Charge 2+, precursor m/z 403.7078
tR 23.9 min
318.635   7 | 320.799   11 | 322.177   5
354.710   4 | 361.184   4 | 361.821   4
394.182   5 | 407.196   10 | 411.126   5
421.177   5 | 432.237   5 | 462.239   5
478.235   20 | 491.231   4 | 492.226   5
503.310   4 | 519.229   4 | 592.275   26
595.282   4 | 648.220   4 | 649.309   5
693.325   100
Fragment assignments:
| m/z | ion |
|---|---|
| 407.196 | y3 +MEK |
| 478.235 | y4 +A |
| 592.275 | y5 +N |
| 693.325 | y6 +T |
Hits:
  ITNAMEK | 98%
PTMs: none | Precursor mass error: +0.8 ppm | Explained intensity: 63% | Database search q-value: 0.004 | Observed mass: 805.401 Da

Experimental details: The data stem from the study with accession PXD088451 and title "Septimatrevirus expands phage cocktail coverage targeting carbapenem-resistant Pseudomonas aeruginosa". The protease here was trypsin. Which instrument? timsTOF HT.